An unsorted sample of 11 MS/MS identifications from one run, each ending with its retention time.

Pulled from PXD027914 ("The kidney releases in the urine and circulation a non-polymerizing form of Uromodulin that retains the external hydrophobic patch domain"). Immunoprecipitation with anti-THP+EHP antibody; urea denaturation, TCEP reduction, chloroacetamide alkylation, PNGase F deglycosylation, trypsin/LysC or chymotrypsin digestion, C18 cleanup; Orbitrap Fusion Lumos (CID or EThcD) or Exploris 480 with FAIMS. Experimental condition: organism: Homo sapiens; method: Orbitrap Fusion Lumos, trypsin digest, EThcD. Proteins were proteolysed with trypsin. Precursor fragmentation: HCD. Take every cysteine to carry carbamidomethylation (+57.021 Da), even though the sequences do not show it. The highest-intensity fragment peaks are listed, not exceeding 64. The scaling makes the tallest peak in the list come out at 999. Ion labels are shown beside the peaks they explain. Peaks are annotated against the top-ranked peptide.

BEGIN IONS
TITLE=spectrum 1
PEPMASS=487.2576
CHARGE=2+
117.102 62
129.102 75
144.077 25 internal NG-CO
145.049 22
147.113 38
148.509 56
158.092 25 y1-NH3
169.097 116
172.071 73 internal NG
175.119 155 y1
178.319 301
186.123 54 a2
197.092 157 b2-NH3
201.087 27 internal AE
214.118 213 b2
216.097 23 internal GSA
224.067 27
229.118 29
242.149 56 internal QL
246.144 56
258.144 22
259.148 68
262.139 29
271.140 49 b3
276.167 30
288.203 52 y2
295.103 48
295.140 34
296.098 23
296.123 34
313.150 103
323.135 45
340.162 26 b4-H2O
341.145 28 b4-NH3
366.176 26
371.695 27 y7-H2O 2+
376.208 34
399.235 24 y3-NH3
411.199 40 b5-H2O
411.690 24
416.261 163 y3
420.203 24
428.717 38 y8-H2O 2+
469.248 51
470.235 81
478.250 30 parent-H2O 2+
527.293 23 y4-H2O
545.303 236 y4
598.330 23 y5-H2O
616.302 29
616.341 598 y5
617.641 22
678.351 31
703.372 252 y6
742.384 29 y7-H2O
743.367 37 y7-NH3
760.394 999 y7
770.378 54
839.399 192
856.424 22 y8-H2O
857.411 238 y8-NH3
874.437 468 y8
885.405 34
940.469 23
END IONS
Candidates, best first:
* VNGSAEQLR, probability 0.99
Recorded at 11.1 min

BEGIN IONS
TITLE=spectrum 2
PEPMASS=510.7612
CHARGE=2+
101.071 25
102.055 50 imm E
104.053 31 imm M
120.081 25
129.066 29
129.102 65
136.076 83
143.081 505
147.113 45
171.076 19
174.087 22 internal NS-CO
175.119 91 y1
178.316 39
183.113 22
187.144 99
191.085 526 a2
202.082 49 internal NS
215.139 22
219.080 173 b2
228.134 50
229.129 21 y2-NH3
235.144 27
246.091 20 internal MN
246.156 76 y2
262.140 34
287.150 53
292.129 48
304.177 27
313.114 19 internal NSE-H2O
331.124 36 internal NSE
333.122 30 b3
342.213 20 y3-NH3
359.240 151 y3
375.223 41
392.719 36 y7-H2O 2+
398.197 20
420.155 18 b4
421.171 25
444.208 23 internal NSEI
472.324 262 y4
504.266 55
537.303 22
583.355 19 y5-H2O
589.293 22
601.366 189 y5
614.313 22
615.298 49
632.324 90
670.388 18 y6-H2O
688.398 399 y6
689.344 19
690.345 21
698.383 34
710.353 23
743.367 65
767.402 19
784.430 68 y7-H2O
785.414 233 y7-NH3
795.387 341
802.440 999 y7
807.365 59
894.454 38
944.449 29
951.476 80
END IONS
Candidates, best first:
* SMNSEIIAR, probability 0.99
Recorded at 30.8 min

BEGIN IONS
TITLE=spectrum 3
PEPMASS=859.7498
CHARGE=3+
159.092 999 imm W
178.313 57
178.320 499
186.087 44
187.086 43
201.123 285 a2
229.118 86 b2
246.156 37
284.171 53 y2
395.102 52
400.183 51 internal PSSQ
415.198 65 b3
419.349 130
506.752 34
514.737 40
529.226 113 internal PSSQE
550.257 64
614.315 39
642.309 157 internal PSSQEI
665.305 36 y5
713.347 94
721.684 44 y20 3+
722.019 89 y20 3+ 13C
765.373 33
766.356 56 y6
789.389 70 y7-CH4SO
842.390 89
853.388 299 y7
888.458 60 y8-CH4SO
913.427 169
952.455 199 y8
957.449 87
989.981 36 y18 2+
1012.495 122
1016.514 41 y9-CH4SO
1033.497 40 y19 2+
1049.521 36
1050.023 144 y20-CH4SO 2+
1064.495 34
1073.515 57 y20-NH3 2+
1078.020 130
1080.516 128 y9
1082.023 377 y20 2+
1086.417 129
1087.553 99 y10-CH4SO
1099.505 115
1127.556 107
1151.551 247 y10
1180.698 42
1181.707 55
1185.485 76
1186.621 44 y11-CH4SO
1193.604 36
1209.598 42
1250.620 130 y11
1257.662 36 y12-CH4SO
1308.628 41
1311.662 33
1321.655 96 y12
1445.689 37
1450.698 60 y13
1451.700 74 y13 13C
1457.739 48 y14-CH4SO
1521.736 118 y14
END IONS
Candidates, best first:
* DIWPSSQEIAEAVAQVSTSM[Oxidation]FHK, probability 0.99
Recorded at 162.3 min

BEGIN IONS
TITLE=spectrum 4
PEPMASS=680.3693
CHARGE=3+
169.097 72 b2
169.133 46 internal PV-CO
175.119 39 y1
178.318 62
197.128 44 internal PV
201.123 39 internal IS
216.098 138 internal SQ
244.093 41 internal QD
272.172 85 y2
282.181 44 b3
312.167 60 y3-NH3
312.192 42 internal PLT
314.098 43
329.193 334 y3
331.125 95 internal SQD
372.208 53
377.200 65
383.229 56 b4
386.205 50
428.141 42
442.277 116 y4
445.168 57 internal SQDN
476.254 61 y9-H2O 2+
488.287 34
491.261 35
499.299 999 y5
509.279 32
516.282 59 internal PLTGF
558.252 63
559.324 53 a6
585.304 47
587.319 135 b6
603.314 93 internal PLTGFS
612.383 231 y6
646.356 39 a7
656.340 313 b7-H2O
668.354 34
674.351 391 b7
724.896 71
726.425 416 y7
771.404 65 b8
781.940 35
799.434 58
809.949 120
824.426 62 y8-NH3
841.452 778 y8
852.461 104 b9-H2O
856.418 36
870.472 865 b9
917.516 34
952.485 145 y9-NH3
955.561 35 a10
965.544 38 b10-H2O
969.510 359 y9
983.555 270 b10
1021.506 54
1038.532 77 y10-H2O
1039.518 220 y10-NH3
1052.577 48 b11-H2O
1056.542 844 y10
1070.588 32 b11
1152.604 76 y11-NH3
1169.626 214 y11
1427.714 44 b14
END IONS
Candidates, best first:
* APLTGFSPVISQDNIGLGPR, probability 0.98
Recorded at 123.2 min

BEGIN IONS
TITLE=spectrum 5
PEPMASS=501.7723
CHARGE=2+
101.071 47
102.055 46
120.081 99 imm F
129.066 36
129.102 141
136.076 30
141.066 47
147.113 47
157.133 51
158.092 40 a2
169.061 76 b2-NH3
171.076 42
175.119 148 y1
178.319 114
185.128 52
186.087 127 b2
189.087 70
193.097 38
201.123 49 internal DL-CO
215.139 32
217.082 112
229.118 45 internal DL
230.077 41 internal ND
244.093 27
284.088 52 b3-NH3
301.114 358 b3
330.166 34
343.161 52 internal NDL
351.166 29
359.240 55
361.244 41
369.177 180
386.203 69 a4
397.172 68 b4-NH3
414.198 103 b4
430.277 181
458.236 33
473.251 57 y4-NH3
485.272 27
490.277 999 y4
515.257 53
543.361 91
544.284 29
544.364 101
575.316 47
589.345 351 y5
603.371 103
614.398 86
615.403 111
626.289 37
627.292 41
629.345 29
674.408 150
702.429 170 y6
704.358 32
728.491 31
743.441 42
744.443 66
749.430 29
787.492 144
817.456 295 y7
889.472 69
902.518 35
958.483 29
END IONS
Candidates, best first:
* ANDLVPFAR, probability 0.99
Probable co-eluting peptide: KRDDLQEAIAALR (3+, m/z 500.28): 359.24 y3, 430.28 y4, 515.26 b4, 543.36 y5, 614.40 y6, 743.44 y7
Recorded at 63.4 min

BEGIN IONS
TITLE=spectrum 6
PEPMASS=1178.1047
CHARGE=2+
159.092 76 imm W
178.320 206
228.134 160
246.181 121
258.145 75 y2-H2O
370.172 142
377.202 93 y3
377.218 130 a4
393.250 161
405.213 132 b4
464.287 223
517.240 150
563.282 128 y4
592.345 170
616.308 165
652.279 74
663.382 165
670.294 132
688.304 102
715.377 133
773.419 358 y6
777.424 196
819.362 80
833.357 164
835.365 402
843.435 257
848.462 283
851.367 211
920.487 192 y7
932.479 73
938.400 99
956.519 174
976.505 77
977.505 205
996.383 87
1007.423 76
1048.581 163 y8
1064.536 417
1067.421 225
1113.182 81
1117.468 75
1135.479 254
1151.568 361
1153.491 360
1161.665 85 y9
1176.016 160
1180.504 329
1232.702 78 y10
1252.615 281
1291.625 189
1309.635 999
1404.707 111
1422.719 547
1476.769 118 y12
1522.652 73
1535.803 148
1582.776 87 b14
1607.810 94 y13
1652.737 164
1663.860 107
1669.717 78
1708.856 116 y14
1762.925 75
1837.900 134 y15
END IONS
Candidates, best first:
* FSGLIETMDEAIKFPIWTEK, probability 0.99
Probable co-eluting peptide: AGAAGSSWYSSQPTGNFVVQILGTSSEANAQAFVK (3+, m/z 1177.58): 246.18 y2, 393.25 y3, 464.29 y4, 592.35 y5, 663.38 y6, 688.30 b8, 777.42 y7, 848.46 y8, 851.37 b9, 938.40 b10, 977.51 y9, 1064.54 y10, 1151.57 y11, 1153.49 b12, 1252.62 y12, 1309.64 y13, 1422.72 y14, 1522.65 b16, 1535.80 y15, 1663.86 y16, 1669.72 b17, 1762.93 y17
Recorded at 161.8 min

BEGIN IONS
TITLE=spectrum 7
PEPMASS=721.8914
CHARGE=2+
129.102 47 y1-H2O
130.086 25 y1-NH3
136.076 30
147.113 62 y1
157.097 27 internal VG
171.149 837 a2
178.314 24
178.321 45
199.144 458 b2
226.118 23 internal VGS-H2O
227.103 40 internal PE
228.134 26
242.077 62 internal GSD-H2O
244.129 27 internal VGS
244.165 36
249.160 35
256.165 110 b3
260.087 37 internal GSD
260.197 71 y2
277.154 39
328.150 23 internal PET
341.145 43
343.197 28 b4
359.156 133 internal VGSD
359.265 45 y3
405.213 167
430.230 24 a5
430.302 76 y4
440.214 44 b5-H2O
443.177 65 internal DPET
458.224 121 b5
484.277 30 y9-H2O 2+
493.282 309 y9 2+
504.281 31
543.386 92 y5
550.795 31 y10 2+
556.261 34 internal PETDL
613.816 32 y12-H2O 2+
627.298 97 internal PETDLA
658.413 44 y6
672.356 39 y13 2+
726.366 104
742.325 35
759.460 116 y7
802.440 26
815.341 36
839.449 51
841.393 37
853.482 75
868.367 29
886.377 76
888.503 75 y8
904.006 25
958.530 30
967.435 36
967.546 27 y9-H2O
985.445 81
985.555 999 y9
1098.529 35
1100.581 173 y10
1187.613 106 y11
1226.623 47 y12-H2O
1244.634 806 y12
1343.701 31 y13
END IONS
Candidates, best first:
* VVGSDPETDLAVLK, probability 0.99
Recorded at 82.9 min

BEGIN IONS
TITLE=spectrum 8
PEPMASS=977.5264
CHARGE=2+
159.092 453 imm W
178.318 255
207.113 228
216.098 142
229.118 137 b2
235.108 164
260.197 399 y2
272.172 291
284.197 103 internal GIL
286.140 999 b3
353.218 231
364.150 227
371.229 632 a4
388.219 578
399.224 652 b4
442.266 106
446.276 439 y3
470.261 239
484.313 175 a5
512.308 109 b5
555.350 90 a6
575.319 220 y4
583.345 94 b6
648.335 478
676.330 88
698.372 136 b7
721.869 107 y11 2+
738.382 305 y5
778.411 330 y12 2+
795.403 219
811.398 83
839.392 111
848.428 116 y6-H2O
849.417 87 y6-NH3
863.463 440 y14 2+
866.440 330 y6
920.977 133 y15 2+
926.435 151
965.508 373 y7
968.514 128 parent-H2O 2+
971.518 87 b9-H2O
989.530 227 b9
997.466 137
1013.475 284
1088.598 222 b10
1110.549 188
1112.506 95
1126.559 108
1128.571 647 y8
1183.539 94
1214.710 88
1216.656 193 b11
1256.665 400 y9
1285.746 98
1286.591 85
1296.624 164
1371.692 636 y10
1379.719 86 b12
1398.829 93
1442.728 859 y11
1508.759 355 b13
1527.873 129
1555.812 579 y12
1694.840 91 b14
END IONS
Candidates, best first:
* LDGILADKYVQYEWLK, probability 0.90
Recorded at 119.7 min

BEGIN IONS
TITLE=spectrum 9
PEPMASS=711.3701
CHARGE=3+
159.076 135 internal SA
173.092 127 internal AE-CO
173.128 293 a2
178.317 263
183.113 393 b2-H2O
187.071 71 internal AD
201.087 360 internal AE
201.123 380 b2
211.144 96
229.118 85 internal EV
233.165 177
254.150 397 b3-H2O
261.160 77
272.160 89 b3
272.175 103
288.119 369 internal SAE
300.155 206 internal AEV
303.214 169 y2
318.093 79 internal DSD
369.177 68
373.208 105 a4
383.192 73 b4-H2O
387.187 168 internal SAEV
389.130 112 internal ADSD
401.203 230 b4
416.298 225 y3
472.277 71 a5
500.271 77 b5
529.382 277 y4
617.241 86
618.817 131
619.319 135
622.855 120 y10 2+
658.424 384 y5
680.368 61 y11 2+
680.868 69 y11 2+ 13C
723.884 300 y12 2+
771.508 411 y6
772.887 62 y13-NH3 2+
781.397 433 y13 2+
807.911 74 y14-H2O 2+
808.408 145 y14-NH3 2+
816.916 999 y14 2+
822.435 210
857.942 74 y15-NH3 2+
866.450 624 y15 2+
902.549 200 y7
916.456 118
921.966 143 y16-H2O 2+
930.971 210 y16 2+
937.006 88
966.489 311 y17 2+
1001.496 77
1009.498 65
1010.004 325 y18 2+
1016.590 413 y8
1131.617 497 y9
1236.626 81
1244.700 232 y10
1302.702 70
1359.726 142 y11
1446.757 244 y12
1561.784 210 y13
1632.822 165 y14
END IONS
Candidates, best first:
* LSAEVADSDLDNMLEILRK, probability 0.99
Recorded at 138.5 min

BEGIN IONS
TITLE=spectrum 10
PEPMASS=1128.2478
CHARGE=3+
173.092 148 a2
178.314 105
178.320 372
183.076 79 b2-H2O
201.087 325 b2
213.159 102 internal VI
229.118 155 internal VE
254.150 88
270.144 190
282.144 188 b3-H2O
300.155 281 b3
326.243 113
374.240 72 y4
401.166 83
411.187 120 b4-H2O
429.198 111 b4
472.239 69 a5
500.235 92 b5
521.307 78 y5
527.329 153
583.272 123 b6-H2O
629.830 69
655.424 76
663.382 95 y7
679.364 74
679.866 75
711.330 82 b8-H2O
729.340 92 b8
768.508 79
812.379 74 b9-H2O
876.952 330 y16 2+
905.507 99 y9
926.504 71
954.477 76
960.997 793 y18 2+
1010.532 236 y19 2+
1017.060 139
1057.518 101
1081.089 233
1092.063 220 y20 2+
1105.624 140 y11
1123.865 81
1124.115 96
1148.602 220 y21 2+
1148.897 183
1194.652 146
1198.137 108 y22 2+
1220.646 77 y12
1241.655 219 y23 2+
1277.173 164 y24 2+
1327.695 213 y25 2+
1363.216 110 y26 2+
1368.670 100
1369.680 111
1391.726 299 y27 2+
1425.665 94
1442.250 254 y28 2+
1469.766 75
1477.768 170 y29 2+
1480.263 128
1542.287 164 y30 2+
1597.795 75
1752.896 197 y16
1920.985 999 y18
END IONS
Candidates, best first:
* EAVEATGATASVIYVPAPFCKDSILEAAFGGIK, probability 0.99
Recorded at 164.1 min

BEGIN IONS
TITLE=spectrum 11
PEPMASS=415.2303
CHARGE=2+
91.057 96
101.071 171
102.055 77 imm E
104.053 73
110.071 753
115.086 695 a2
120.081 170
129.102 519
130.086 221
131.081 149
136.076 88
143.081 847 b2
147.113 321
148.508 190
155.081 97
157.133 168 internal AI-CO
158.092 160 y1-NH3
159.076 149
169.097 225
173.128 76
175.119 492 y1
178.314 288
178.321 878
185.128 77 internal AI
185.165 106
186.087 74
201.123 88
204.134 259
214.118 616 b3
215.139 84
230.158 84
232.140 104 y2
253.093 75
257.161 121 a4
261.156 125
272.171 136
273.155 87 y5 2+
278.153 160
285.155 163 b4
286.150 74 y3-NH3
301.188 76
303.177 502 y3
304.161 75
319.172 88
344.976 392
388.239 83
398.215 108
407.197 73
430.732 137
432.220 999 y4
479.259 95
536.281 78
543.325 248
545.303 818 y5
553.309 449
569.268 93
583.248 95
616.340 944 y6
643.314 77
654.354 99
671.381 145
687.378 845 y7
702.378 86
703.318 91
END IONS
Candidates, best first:
* AAAAIEAGR, probability 0.99
Recorded at 10.1 min